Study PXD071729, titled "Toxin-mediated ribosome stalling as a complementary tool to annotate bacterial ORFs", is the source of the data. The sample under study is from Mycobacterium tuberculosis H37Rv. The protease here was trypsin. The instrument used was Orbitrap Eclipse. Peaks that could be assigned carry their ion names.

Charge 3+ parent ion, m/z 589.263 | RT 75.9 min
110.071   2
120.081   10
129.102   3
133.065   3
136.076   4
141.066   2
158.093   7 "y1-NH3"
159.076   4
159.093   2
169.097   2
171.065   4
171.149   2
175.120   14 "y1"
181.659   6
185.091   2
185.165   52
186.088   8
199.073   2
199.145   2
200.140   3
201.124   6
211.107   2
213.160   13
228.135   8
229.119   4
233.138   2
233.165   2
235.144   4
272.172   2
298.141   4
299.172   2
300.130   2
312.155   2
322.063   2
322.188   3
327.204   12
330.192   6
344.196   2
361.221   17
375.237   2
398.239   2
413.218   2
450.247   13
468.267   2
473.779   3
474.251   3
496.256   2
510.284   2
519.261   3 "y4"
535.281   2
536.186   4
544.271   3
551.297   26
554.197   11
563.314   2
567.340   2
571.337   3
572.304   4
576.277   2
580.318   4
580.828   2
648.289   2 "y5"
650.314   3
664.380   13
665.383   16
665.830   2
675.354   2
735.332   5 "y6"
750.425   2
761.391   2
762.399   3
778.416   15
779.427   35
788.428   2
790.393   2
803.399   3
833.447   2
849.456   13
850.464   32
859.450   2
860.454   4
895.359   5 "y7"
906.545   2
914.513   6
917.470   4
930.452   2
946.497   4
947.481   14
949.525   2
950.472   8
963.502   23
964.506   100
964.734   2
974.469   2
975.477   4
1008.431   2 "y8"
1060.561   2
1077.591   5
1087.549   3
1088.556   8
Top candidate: EMTPAEVLC(cam)SESQER
How sure: good, 90%
Formula: C70H116N20O29S2
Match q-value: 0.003
Source protein: Phosphoribosylformylglycinamidine synthase subunit PurL (purL, P9WHL7)
Protein positions: 326-340
Protein's organism: Mycobacterium tuberculosis
Neutral mass: 1764.767 Da
Residues the ladder does not order: E1-V7, S12-E14
Probably mixed in: VINANLTGAFR (2+), giving b2 at 213.160 | y2 at 322.188 | b3 at 327.204 | b4 at 398.239 | y4 at 450.247 | y5 at 551.297 | y6 at 664.380 | y8 at 849.456 | y9 at 963.502